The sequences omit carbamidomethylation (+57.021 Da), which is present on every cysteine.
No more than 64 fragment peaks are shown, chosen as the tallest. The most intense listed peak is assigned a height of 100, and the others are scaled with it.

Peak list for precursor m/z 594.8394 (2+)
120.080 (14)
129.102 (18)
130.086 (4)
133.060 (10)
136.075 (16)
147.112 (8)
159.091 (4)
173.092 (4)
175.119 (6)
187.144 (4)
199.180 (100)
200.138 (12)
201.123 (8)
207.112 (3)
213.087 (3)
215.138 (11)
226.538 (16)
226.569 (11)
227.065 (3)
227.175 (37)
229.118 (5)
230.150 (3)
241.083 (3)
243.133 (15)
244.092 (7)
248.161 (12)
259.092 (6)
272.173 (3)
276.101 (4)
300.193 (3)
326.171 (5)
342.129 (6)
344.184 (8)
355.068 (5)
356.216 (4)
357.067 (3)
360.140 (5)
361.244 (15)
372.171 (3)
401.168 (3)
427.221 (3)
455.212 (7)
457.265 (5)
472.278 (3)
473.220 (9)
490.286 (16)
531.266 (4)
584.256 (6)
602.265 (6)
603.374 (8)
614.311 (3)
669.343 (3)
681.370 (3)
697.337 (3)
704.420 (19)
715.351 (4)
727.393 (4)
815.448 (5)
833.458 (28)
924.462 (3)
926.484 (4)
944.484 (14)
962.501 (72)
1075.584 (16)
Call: ILEETIELTK (uncertain); ILEETLELTK (uncertain)
I/L variants: identical fragment masses.
Measured neutral mass: 1187.664 Da
Peak labels under the best match:
120.080 (14) "none"
129.102 (18) "y1-H2O"
130.086 (4) "y1-NH3"
133.060 (10) "none"
136.075 (16) "none"
147.112 (8) "y1"
159.091 (4) "none"
173.092 (4) "none"
175.119 (6) "none"
187.144 (4) "int. TI-CO"
199.180 (100) "a2"
200.138 (12) "none"
201.123 (8) "none"
207.112 (3) "none"
213.087 (3) "none"
215.138 (11) "int. TI"
226.538 (16) "none"
226.569 (11) "none"
227.065 (3) "none"
227.175 (37) "b2"
229.118 (5) "none"
230.150 (3) "y2-H2O"
241.083 (3) "int. EE-H2O"
243.133 (15) "int. LE"
244.092 (7) "none"
248.161 (12) "y2"
259.092 (6) "int. EE"
272.173 (3) "none"
276.101 (4) "none"
300.193 (3) "none"
326.171 (5) "none"
342.129 (6) "int. EET-H2O"
344.184 (8) "none"
355.068 (5) "none"
356.216 (4) "b3"
357.067 (3) "none"
360.140 (5) "int. EET"
361.244 (15) "y3"
372.171 (3) "none"
401.168 (3) "none"
427.221 (3) "none"
455.212 (7) "none"
457.265 (5) "int. TIEL"
472.278 (3) "y4-H2O"
473.220 (9) "int. LEET"
490.286 (16) "y4"
531.266 (4) "none"
584.256 (6) "none"
602.265 (6) "none"
603.374 (8) "y5"
614.311 (3) "none"
669.343 (3) "none"
681.370 (3) "none"
697.337 (3) "none"
704.420 (19) "y6"
715.351 (4) "none"
727.393 (4) "none"
815.448 (5) "y7-H2O"
833.458 (28) "y7"
924.462 (3) "none"
926.484 (4) "none"
944.484 (14) "y8-H2O"
962.501 (72) "y8"
1075.584 (16) "y9"

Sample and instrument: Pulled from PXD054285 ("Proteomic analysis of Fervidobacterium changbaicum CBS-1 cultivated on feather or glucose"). Taxon: Fervidobacterium changbaicum. Sample conditions: strain: CBS-1; genome: CP026721. Digestion protease: trypsin. Note that the instrument was Orbitrap Exploris 480.